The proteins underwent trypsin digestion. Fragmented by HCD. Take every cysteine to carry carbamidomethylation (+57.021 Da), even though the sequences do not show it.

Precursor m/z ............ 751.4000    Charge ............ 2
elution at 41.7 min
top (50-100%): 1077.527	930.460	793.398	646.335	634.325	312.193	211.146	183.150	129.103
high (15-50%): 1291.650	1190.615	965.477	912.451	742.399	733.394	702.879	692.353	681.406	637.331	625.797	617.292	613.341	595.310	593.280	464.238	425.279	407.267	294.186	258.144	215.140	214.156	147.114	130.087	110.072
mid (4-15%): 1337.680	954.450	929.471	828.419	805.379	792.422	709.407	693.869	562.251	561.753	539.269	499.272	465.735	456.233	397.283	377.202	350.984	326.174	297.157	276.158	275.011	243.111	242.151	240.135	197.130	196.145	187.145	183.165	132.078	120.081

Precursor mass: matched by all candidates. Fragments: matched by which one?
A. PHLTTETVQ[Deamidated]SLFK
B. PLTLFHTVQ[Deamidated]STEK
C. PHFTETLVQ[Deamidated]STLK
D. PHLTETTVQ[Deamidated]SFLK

It is B, PLTLFHTVQ[Deamidated]STEK.

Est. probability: 90%
Peak labels:
m/z 930.46: y8
m/z 312.19: b3
m/z 1077.53: y9
m/z 793.40: y7
m/z 183.15: a2
m/z 646.34: y11++
m/z 211.15: b2
m/z 129.10: y1-H2O
m/z 147.11: y1
m/z 1291.65: y11
m/z 464.24: y4
m/z 294.19: b3-H2O
m/z 1190.62: y10
m/z 258.14: y2-H2O
m/z 425.28: b4
m/z 692.35: y6
m/z 742.40: precursor-H2O++
m/z 130.09: y1-NH3
m/z 407.27: b4-H2O
m/z 637.33: y11-H2O++
m/z 593.28: y5
m/z 110.07: H immonium
m/z 702.88: y12++
m/z 215.14: LT internal
m/z 912.45: y8-H2O
m/z 693.87: y12-H2O++
m/z 709.41: b6
m/z 397.28: a4
m/z 539.27: y9++
m/z 197.13: LT-H2O internal
m/z 120.08: F immonium
m/z 377.20: y3
m/z 187.15: LT-CO internal
m/z 276.16: y2
m/z 499.27: TLFH internal
m/z 465.74: y8++
m/z 1337.68: b12-H2O